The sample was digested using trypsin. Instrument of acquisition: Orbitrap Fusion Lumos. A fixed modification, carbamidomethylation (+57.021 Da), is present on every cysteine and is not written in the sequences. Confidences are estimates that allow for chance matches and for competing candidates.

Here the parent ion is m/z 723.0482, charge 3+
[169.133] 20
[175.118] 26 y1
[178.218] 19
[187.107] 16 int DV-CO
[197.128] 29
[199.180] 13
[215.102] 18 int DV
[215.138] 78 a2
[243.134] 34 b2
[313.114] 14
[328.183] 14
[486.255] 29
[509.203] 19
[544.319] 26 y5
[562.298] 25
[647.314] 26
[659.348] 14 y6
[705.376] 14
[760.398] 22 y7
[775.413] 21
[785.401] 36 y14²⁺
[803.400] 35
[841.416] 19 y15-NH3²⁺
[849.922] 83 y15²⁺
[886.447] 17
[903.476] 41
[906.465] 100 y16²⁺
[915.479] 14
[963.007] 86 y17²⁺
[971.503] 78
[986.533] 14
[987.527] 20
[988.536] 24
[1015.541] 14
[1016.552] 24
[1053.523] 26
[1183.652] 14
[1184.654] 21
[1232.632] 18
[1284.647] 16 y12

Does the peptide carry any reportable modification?
No, nothing to report.

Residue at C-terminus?
The residue is arginine (R).

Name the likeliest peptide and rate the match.
EIIIEERPGQELTDVNGVR
Est. probability: 99%

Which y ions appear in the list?
y1, y5, y6, y7, y12, y14, y15, y16 and y17.

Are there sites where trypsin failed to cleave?
No site was missed.

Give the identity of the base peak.
What appears at m/z 906.465 is y16²⁺, namely the last 16 residues (IEERPGQELTDVNGVR), charge 2+.